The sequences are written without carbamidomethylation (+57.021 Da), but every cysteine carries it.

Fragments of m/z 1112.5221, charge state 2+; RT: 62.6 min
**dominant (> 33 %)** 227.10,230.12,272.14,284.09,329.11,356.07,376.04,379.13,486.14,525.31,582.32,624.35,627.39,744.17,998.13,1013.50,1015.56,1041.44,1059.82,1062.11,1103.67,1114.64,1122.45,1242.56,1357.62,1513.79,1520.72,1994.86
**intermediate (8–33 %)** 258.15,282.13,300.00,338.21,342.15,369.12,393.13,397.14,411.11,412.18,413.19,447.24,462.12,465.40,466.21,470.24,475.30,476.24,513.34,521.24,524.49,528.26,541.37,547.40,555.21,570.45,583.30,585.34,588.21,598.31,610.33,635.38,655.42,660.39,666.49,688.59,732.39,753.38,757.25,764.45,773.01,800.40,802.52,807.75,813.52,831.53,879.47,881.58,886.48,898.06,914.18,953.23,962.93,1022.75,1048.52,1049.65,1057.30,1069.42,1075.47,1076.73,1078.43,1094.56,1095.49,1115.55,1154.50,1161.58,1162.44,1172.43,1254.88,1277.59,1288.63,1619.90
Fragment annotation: 272.14 -> y2 +SR[Label:13C(6)15N(4)]; 329.11 -> y3 +G; 525.31 -> y5 +PV; 624.35 -> y6 +V; 886.48 -> y8 +FD; 1015.56 -> y9 +E; 1114.64 -> y10 +V; 1242.56 -> y11 +Q; 1357.62 -> y12 +D; 1520.72 -> y13 +Y; 1619.90 -> y14 +V; 1994.86 -> y17 +PYD; 998.13 -> y17(2+); 1062.11 -> y18(2+) +Q; 230.12 -> b2 +TQ; 588.21 -> b5-NH3; 1103.67 -> p-H2O(2+); 1115.55 -> y10 M+1
Hits:
1. TQPYDVYDQVEFDVPVGSR[Label:13C(6)15N(4)] | 99%
Monoisotopic mass: 2223.0359 Da; Precursor mass error: -2.8 ppm; Matched intensity: 28%; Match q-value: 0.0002; Protein match: NADH dehydrogenase [ubiquinone] iron-sulfur protein 2, mitochondrial (NDUFS2, O75306); Position in protein: 305-323; Precursor neutral mass: 2223.030 Da; Stretches of unproven order: P3-D5, F12-D13, P15-V16, S18-R19

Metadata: The analysed material came from Homo sapiens. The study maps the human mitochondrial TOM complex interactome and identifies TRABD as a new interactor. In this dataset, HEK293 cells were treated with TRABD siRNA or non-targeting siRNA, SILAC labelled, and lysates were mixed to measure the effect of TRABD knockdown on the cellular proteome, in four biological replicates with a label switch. Conditions of this sample: strain: HEK293 Flp-In T-REx; material: whole cell lysate; medium: SILAC DMEM high glucose with 10% dialyzed FBS; time: 72 h after siRNA transfection; silac mix: TRABD siRNA versus non-targeting siRNA. Proteins were digested with trypsin. Instrument and fragmentation method: Orbitrap Ascend, HCD. Fragment tolerance: 0.5 m/z.